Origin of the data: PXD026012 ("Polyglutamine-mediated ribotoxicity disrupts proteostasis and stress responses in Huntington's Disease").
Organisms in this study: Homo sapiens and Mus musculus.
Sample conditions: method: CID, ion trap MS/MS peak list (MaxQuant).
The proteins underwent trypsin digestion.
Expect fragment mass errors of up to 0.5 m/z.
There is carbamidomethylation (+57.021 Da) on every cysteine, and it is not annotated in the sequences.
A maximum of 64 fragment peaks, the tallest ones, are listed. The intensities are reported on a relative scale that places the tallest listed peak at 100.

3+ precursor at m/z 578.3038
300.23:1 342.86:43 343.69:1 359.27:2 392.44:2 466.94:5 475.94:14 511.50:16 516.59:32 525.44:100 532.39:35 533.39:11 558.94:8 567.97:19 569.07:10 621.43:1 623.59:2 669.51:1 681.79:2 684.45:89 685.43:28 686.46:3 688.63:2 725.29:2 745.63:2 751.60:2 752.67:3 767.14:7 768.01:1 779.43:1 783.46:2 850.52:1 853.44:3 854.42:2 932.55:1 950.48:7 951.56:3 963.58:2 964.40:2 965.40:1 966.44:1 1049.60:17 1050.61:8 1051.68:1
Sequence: HLNINNM[Oxidation]PVYAFKR [moderate, 70%]
Annotated peaks: 525.44 b9(2+), 684.45 y5, 342.86 y5(2+), 516.59 b9-H2O(2+), 685.43 y5 isotope, 1049.60 b9, 475.94 b8(2+), 1050.61 b9 isotope, 950.48 b8, 466.94 b8-H2O(2+), 853.44 b7, 951.56 b8 isotope, 854.42 b7 isotope